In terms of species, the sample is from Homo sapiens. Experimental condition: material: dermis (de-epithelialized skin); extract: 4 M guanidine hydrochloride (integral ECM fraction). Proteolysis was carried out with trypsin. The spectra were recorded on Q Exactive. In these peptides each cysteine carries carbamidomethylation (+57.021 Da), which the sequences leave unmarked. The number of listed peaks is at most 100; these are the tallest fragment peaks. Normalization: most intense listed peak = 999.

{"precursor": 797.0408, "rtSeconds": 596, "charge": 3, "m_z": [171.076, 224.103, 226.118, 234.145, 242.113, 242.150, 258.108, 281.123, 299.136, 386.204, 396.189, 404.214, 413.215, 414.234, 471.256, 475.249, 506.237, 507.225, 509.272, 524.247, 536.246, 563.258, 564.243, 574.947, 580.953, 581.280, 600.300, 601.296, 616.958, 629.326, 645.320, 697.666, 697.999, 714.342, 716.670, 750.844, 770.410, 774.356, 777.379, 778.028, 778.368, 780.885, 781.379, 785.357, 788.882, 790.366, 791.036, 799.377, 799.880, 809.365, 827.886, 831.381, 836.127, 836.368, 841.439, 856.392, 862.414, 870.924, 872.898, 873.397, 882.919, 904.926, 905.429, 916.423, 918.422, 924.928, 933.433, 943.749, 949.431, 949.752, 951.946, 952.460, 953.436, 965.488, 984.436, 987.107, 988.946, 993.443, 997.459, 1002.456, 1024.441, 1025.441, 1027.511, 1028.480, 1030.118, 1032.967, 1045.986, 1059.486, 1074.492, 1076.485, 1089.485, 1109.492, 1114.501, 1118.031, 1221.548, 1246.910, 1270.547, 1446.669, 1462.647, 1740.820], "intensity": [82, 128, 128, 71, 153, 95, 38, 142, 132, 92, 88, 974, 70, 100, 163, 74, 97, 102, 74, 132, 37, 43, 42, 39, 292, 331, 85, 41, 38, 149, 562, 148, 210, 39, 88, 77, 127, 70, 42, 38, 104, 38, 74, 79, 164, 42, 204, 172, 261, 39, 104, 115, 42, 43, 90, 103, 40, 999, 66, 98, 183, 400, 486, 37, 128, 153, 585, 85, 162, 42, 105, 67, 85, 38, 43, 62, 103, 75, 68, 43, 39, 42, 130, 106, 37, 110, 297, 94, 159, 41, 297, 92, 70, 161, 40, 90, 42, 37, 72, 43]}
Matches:
- GPSGPQGPGGPP(ox)GP(ox)KGNSGEP(ox)GAP(ox)GSK - 0.70
- other - 0.30
Observed mass: 2388.101 Da
Annotated peaks:
171.076 → int. P(ox)G
224.103 → b3-H2O
226.118 → int. PQ
234.145 → y2
242.113 → b3
242.150 → int. P(ox)K
258.108 → int. P(ox)GS
281.123 → b4-H2O
299.136 → b4
386.204 → y4-H2O
396.189 → b5
404.214 → y4
413.215 → int. P(ox)KGN
475.249 → y5
506.237 → b6-H2O
507.225 → b6-NH3
509.272 → int. PP(ox)GP(ox)K
524.247 → b6
536.246 → y12-H2O++
563.258 → b7-H2O
564.243 → b7-NH3
645.320 → y7
716.670 → y24+++
750.844 → y16++
774.356 → y8
778.028 → y26+++
778.368 → y26+++ isotope
790.366 → y17-H2O++
791.036 → precursor-H2O+++
799.377 → y17++
799.880 → y17++ isotope
827.886 → y18++
831.381 → y9
856.392 → y19++
872.898 → b20++
873.397 → b20++ isotope
904.926 → y20++
905.429 → y20++ isotope
918.422 → y10
924.928 → y21-NH3++
933.433 → y21++
949.431 → b22-NH3++
984.436 → b12-H2O
988.946 → y22-NH3++
993.443 → b23++
997.459 → y22++
1002.456 → b12
1045.986 → y23++
1059.486 → b13
1074.492 → y24++
1089.485 → y12
1109.492 → y25-NH3++
1118.031 → y25++